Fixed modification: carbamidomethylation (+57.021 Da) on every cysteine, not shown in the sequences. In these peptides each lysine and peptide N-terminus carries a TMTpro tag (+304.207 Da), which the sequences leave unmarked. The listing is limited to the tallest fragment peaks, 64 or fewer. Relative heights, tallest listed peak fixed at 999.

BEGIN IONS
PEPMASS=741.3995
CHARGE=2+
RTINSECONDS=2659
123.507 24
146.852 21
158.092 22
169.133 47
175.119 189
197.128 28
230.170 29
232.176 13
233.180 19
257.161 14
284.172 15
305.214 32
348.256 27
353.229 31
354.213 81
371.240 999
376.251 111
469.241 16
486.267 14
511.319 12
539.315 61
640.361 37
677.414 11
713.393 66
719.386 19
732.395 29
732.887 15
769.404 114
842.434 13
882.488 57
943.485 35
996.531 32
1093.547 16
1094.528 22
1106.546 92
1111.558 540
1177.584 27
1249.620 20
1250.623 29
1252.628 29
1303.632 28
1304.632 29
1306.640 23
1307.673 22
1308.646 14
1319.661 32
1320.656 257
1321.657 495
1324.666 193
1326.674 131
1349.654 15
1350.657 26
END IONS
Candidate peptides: {"AYTELNDPVR": "almost certain"}
Modified residues: only the fixed ones | Formula: C59[13C]7H105N15[15N]2O21 | Calculated monoisotopic mass: 1480.7846 Da | Backbone bonds with an ion: 8 of 9 | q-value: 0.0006 | Organism: Mus musculus | Termini: one end was not made by the enzyme | Order not shown by the fragments: P8-V9
Fragment annotation: 158.09 -> y(1)-NH3+, 169.13 -> internal PV-CO, 175.12 -> y(1)+, 197.13 -> internal PV, 257.16 -> y(2)-NH3+, 305.21 -> intact tag, 348.26 -> a(1)+, 353.23 -> y(3)-H2O+, 354.21 -> y(3)-NH3+, 371.24 -> y(3)+, 376.25 -> b(1)+, 469.24 -> y(4)-NH3+, 486.27 -> y(4)+, 511.32 -> a(2)+, 539.32 -> b(2)+, 640.36 -> b(3)+, 713.39 -> y(6)+, 732.40 -> p-H2O++, 732.89 -> p-NH3++, 769.40 -> b(4)+, 842.43 -> y(7)+, 882.49 -> b(5)+, 943.49 -> y(8)+, 996.53 -> b(6)+, 1093.55 -> b(7)-H2O+, 1094.53 -> b(7)-NH3+, 1106.55 -> y(9)+, 1111.56 -> b(7)+, 1307.67 -> b(9)+

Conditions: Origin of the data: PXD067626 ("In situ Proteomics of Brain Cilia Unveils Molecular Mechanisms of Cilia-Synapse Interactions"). Sample species: Mus musculus. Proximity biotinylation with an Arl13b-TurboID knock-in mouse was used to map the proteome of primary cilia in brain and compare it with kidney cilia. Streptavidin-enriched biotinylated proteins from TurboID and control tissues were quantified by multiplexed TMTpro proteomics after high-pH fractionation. Recorded for this sample: extract: streptavidin-enriched biotinylated proteins; fraction: fraction 2. Proteins were cut into peptides with trypsin. The data were collected using HCD fragmentation.